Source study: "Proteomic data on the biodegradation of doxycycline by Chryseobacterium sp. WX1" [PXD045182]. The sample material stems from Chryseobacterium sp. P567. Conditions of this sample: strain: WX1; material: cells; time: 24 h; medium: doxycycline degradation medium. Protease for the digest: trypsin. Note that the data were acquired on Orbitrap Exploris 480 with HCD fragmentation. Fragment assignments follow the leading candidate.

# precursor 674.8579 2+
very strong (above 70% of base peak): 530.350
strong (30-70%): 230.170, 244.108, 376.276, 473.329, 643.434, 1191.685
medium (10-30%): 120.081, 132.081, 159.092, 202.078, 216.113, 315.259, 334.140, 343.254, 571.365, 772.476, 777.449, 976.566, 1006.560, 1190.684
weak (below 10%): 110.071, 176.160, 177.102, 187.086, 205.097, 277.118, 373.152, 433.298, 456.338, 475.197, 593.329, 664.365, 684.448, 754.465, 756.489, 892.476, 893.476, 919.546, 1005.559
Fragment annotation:
mz,ion
376.276,y1+ +K(+229.16)
473.329,y2+ +P
530.350,y3+ +G
643.434,y4+ +I
772.476,y5+ +E
919.546,y6+ +F
976.566,y7+ +G
244.108,b2+ +GW
373.152,b3+ +E
754.465,y5-H2O+
216.113,a2+
177.102,int GF-CO
205.097,int GF
277.118,int FE
334.140,int EGF
120.081,immonium F
159.092,immonium W
230.170,intact tag
Best hit: GWEGFEIGPK(+229.16) (99%)
Chemical formula: C61[13C]4H94N13[15N]O17
Error: -1.0 ppm
Matched intensity: 65%